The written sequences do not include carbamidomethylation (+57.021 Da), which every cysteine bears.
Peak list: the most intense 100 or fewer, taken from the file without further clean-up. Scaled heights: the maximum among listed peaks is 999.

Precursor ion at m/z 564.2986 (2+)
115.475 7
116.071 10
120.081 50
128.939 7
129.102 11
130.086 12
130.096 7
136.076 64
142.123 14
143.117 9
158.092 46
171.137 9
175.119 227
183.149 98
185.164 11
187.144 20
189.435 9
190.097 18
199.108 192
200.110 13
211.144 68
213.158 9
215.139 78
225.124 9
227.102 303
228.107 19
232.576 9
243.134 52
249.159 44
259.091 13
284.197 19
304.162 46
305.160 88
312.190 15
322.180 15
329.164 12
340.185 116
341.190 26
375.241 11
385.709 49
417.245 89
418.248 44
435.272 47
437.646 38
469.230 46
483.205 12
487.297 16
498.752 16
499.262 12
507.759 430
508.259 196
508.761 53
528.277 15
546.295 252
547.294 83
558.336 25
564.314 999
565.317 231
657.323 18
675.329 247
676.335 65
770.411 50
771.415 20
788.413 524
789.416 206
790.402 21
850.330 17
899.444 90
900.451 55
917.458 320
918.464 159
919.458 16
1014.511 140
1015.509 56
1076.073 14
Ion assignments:
| m/z | ion |
|---|---|
| 175.119 | y1 |
| 304.162 | y2 |
| 417.245 | y3 |
| 546.295 | y4 |
| 675.329 | y5 |
| 788.413 | y6 |
| 917.458 | y7 |
| 1014.511 | y8 |
| 507.759 | y8^2 |
| 211.144 | b2 |
| 340.185 | b3 |
| 158.092 | y1-NH3 |
| 528.277 | y4-H2O |
| 657.323 | y5-H2O |
| 329.164 | y5-H2O^2 |
| 770.411 | y6-H2O |
| 385.709 | y6-H2O^2 |
| 899.444 | y7-H2O |
| 498.752 | y8-H2O^2 |
| 322.180 | b3-H2O |
| 183.149 | a2 |
| 312.190 | a3 |
| 199.108 | internal PE-CO |
| 215.139 | internal EL-CO |
| 225.124 | internal EL-H2O |
| 227.102 | internal PE |
| 243.134 | internal EL |
| 259.091 | internal EQ(+0.98) |
| 469.230 | internal PELE |
| 200.110 | internal PE-CO 13C |
| 228.107 | internal PE 13C |
| 341.190 | b3 13C |
| 418.248 | y3 13C |
| 508.259 | y8^2 13C |
| 508.761 | y8^2 13C2 |
| 547.294 | y4 13C |
| 676.335 | y5 13C |
| 771.415 | y6-H2O 13C |
| 789.416 | y6 13C |
| 900.451 | y7-H2O 13C |
| 918.464 | y7 13C |
| 1015.509 | y8 13C |
Assignment: LPELEQ(+0.98)LER (0.99)
Modified residues: deamidation on Q6
Elemental formula: C49H82N12O18
Precursor mass error: -3.9 ppm
From protein: U3 small nucleolar RNA-associated protein 6 homolog (UTP6, Q9NYH9)
Protein positions: 13-21
Order taken from the database: none

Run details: Sampled organism(s): Homo sapiens. The digesting enzyme was trypsin. The peptide ions were fragmented by HCD.